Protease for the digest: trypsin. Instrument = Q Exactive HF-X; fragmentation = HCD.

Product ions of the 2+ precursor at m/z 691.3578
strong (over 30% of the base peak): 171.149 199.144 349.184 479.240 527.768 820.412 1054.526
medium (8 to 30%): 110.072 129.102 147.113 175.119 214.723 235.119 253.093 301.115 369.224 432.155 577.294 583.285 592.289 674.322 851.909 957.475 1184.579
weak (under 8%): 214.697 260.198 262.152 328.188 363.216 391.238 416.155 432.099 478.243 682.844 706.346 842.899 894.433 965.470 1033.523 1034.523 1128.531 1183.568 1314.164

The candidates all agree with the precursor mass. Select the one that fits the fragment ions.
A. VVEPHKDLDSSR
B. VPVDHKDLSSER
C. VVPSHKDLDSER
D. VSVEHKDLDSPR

(A)

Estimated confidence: 99%
Annotated peaks: y9^2 (527.77), b2 (199.14), a2 (171.15), y8^2 (479.24), y9 (1054.53), y3 (349.18), y7 (820.41), y1 (175.12), y10-H2O^2 (583.29), int(PH) (235.12), imm(H) (110.07), y5 (577.29), y10^2 (592.29), y8 (957.48), y10 M+1 (1184.58), parent-NH3^2 (682.84), y2 (262.15), y10 (1183.57), b3 (328.19), int(PHK) (363.22), b9 M+1 (1034.52), b9 (1033.52), int(PHKD) (478.24)